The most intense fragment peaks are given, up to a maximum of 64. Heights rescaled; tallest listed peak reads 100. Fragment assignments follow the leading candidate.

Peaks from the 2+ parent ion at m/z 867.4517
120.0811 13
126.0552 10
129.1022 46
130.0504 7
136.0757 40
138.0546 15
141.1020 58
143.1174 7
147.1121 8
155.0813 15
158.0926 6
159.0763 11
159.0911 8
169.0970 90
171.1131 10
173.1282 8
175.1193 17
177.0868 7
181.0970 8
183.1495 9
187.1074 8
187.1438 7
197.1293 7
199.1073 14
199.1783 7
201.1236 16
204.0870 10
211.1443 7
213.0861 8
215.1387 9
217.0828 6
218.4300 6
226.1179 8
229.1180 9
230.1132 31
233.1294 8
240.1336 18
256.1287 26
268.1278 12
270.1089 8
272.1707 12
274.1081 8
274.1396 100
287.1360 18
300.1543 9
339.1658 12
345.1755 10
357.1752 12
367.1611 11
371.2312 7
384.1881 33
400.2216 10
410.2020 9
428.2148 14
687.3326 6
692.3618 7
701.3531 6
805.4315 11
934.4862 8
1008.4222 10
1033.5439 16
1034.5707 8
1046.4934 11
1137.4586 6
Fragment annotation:
| m/z | ion |
|---|---|
| 177.0868 | y2 +AS |
| 274.1396 | y3 +P |
| 345.1755 | y4 +A |
| 701.3531 | y8 |
| 371.2312 | b3 +LKE |
| 692.3618 | b6 +TYG |
| 805.4315 | b7 +I |
| 934.4862 | b8 +E |
| 1033.5439 | b9 +V |
| 159.0763 | y2-H2O |
| 256.1287 | y3-H2O |
| 230.1132 | int. SAA |
| 240.1336 | int. AAP |
| 300.1543 | int. GIE |
| 357.1752 | int. PTSA |
| 428.2148 | int. PTSAA |
| 136.0757 | Y immonium |
Likeliest peptide: LKETYGIEVPTSAAPAS - 0.99
PTMs: none
Chemical formula: C77H124N18O27
Calculated monoisotopic mass: 1732.8883 Da
Matched intensity: 34%
Cleavages seen: 8 of 16
Neutral mass: 1732.889 Da

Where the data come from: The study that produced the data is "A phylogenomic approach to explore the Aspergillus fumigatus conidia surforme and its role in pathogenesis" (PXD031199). Sample details: material: conidial surface peptides (trypsin shaving); medium: potato dextrose agar. The peptides come from proteins digested with trypsin. The instrument used was Q Exactive HF.